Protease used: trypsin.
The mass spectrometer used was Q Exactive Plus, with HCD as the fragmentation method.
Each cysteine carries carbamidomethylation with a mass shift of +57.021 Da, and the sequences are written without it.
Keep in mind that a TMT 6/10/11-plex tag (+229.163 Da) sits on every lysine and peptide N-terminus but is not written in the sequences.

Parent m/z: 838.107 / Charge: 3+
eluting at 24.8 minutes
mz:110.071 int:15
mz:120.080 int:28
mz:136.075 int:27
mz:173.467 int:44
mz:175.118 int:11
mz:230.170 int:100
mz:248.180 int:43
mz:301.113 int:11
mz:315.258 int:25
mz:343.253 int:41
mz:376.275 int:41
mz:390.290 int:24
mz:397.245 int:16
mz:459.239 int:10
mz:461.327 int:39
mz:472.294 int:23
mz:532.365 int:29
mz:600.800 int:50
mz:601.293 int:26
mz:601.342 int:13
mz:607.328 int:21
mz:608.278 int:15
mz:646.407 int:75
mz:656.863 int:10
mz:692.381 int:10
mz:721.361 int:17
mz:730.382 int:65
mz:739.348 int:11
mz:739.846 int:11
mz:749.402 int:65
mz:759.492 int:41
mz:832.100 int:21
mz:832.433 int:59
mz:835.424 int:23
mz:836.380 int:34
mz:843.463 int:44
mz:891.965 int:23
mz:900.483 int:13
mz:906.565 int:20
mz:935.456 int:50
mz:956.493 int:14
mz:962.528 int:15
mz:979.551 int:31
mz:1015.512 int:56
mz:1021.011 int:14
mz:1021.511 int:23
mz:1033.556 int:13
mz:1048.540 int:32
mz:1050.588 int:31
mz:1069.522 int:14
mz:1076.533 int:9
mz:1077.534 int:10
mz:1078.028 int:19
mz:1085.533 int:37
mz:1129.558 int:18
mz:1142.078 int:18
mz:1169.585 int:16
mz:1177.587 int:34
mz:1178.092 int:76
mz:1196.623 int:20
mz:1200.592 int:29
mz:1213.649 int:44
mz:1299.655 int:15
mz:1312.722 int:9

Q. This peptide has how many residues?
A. Length: 18 residues.

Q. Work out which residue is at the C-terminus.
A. It is lysine (K).

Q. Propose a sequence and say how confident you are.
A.
#1 IEEELGDNAVYAGENFRK 99%

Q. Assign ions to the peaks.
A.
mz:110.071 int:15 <n/a>
mz:120.080 int:28 <imm. F>
mz:136.075 int:27 <imm. Y>
mz:173.467 int:44 <n/a>
mz:175.118 int:11 <n/a>
mz:230.170 int:100 <cleaved tag>
mz:248.180 int:43 <n/a>
mz:301.113 int:11 <int(DNA)>
mz:315.258 int:25 <a1>
mz:343.253 int:41 <b1>
mz:376.275 int:41 <y1>
mz:390.290 int:24 <n/a>
mz:397.245 int:16 <y4²⁺>
mz:459.239 int:10 <n/a>
mz:461.327 int:39 <n/a>
mz:472.294 int:23 <b2>
mz:532.365 int:29 <n/a>
mz:600.800 int:50 <n/a>
mz:601.293 int:26 <n/a>
mz:601.342 int:13 <b3>
mz:607.328 int:21 <y8²⁺>
mz:608.278 int:15 <n/a>
mz:646.407 int:75 <n/a>
mz:656.863 int:10 <y9²⁺>
mz:692.381 int:10 <y10²⁺>
mz:721.361 int:17 <n/a>
mz:730.382 int:65 <b4>
mz:739.348 int:11 <n/a>
mz:739.846 int:11 <n/a>
mz:749.402 int:65 <y11²⁺>
mz:759.492 int:41 <n/a>
mz:832.100 int:21 <prec-H2O³⁺>
mz:832.433 int:59 <prec-NH3³⁺>
mz:835.424 int:23 <y13²⁺>
mz:836.380 int:34 <n/a>
mz:843.463 int:44 <b5>
mz:891.965 int:23 <y14²⁺>
mz:900.483 int:13 <b6>
mz:906.565 int:20 <n/a>
mz:935.456 int:50 <n/a>
mz:956.493 int:14 <y15²⁺>
mz:962.528 int:15 <y6-NH3>
mz:979.551 int:31 <y6>
mz:1015.512 int:56 <b7>
mz:1021.011 int:14 <y16²⁺>
mz:1021.511 int:23 <y16²⁺ iso1>
mz:1033.556 int:13 <y7-NH3>
mz:1048.540 int:32 <n/a>
mz:1050.588 int:31 <y7>
mz:1069.522 int:14 <n/a>
mz:1076.533 int:9 <y17-H2O²⁺>
mz:1077.534 int:10 <n/a>
mz:1078.028 int:19 <n/a>
mz:1085.533 int:37 <y17²⁺>
mz:1129.558 int:18 <b8>
mz:1142.078 int:18 <n/a>
mz:1169.585 int:16 <n/a>
mz:1177.587 int:34 <n/a>
mz:1178.092 int:76 <n/a>
mz:1196.623 int:20 <y8-NH3>
mz:1200.592 int:29 <b9>
mz:1213.649 int:44 <y8>
mz:1299.655 int:15 <b10>
mz:1312.722 int:9 <y9>

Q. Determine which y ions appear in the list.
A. y1, y4, y6, y7, y8, y9, y10, y11, y13, y14, y15, y16 and y17.